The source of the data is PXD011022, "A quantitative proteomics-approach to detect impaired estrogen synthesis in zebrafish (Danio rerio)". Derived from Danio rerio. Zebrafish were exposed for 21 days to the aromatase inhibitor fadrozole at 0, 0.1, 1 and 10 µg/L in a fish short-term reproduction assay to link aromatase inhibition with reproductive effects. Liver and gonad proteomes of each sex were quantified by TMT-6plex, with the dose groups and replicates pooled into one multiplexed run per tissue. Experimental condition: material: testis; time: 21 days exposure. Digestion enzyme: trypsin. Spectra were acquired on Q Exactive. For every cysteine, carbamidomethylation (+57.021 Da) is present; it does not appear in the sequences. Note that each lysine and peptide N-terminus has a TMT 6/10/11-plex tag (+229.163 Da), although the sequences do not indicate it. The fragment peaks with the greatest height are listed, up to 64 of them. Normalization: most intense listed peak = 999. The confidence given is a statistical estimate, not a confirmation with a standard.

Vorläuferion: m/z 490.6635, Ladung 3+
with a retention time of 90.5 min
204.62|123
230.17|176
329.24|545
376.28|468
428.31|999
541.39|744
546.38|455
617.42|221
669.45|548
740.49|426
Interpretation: VVIQALAGLK - 99%
Modified residues: only the fixed ones
Chemical formula: C63[13C]8H126N14[15N]2O16
Calculated mass: 1468.9747 Da
Precursor error: -4.1 ppm
Protein: Creatine kinase S-type, mitochondrial (ckmt2a, A0A2R9YJH5)
Protein positions: 190-199
Observed mass: 1468.969 Da
Residues the ladder does not order: G8-L9
Fragment matches:
| m/z | ion |
|---|---|
| 428.31 | b2 |
| 541.39 | b3 |
| 669.45 | b4 |
| 329.24 | b1 |
| 376.28 | y1 |
| 546.38 | y3 |
| 740.49 | b5 |
| 617.42 | y4 |
| 230.17 | cleaved tag |